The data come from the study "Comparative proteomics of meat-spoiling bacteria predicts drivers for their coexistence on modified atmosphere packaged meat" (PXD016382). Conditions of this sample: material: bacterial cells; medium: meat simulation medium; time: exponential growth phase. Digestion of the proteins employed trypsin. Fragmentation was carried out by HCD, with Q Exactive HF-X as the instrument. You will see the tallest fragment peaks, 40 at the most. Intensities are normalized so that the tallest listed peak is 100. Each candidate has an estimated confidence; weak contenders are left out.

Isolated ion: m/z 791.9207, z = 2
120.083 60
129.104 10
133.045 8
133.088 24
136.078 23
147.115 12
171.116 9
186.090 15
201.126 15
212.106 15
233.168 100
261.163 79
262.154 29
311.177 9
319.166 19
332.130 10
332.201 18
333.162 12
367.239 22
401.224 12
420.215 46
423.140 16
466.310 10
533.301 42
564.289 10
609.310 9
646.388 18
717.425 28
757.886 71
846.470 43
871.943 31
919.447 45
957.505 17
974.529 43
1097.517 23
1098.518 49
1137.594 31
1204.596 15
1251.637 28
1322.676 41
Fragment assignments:
147.115 y1 +K
319.166 y3 +GD
420.215 y4 +T
533.301 y5 +I
646.388 y6 +I
717.425 y7 +A
846.470 y8 +E
974.529 y9 +Q
1137.594 y10 +Y
1251.637 y11 +N
1322.676 y12 +A
261.163 b2 +LF
332.201 b3 +A
609.310 b5 +NY
129.104 y1-H2O
957.505 y9-NH3
919.447 b8-H2O
233.168 a2
186.090 AN internal
333.162 FAN internal
120.083 F immonium
136.078 Y immonium
Hits:
1) LFANYQEAIITGDK 99%
PTMs: none
Calculated monoisotopic mass: 1581.8039 Da
Precursor error: +14.5 ppm
Explained intensity: 66%
Bonds covered: 11 of 13
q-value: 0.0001
Neutral mass: 1581.827 Da